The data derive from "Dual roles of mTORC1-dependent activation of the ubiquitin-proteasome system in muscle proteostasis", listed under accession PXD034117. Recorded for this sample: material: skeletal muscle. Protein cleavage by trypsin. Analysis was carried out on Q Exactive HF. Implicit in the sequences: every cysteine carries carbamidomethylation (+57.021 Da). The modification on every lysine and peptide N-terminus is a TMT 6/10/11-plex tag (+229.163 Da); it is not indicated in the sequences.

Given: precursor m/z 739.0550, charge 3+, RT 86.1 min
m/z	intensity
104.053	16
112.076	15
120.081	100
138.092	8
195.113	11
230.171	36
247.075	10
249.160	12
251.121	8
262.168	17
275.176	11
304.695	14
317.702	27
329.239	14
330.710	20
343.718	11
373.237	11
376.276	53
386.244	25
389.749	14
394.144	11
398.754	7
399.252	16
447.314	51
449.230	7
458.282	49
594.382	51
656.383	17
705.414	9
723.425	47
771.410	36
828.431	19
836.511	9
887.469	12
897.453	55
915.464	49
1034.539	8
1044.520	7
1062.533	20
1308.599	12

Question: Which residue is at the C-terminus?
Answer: Lysine (K)

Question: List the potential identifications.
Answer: VEPTDGSFMDAIEFAK (0.99)

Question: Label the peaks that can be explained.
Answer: 104.05 M immonium | 120.08 F immonium | 230.17 cleaved tag | 247.08 internal MD | 329.24 b1 | 376.28 y1 | 394.14 internal FMD | 447.31 y2 | 458.28 b2 | 594.38 y3 | 656.38 b4 | 705.41 y4-H2O | 723.43 y4 | 771.41 b5 | 828.43 b6 | 836.51 y5 | 887.47 a7 | 897.45 b7-H2O | 915.46 b7 | 1034.54 a8 | 1044.52 b8-H2O | 1062.53 b8 | 1308.60 b10

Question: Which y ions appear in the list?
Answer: y1, y2, y3, y4 and y5.

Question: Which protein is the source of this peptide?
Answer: Hydroxyacid-oxoacid transhydrogenase, mitochondrial (Adhfe1, Q8R0N6), residues 110 to 125.

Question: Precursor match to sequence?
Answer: Expected m/z 739.0501; deviation +6.7 ppm.